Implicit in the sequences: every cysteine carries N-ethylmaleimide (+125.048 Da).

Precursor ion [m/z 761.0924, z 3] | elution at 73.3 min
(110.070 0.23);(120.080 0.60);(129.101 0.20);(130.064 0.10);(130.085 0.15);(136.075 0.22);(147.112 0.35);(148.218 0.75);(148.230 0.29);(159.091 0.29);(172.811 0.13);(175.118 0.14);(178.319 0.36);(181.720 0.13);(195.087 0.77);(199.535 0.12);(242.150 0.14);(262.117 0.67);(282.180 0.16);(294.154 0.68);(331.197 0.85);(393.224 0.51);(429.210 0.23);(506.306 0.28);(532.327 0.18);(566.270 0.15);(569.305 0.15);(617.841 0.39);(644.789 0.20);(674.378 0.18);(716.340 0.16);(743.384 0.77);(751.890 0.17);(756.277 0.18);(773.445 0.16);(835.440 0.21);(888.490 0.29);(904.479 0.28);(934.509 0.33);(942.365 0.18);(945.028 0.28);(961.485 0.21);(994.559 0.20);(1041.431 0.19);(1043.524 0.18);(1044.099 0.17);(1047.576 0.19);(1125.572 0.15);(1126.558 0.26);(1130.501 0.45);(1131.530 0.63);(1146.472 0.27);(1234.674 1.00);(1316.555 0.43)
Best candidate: GHVVISQGGVLPNIHSELLPSK, probability 99%
Monoisotopic mass: 2280.2590 Da | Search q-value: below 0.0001 | Order taken from the database: G1-H2, S6-G9, P12-H15, S16-L19, P20-S21
Matched peaks:
(110.070 0.23) immonium H;(120.080 0.60) ?;(129.101 0.20) y1-H2O;(130.064 0.10) ?;(130.085 0.15) y1-NH3;(136.075 0.22) ?;(147.112 0.35) y1;(148.218 0.75) ?;(148.230 0.29) ?;(159.091 0.29) ?;(172.811 0.13) ?;(175.118 0.14) ?;(178.319 0.36) ?;(181.720 0.13) ?;(195.087 0.77) b2;(199.535 0.12) ?;(242.150 0.14) ?;(262.117 0.67) ?;(282.180 0.16) ?;(294.154 0.68) b3;(331.197 0.85) y3;(393.224 0.51) b4;(429.210 0.23) ?;(506.306 0.28) b5;(532.327 0.18) ?;(566.270 0.15) ?;(569.305 0.15) ?;(617.841 0.39) y11²⁺;(644.789 0.20) ?;(674.378 0.18) y12²⁺;(716.340 0.16) ?;(743.384 0.77) ?;(751.890 0.17) ?;(756.277 0.18) ?;(773.445 0.16) y7;(835.440 0.21) b9;(888.490 0.29) y17²⁺;(904.479 0.28) ?;(934.509 0.33) b10;(942.365 0.18) ?;(945.028 0.28) y18²⁺;(961.485 0.21) ?;(994.559 0.20) y19²⁺;(1041.431 0.19) ?;(1043.524 0.18) ?;(1044.099 0.17) y20²⁺;(1047.576 0.19) ?;(1125.572 0.15) ?;(1126.558 0.26) ?;(1130.501 0.45) ?;(1131.530 0.63) ?;(1146.472 0.27) ?;(1234.674 1.00) y11;(1316.555 0.43) ?

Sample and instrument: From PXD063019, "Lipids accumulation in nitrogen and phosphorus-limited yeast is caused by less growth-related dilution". Species listed for the study: Yarrowia lipolytica and Rhodotorula toruloides. Sample conditions: strain: IFO0880; material: cells; method: label-free data-dependent acquisition, Orbitrap Fusion Lumos. The peptides come from proteins digested with trypsin. MS2 fragmentation method: HCD.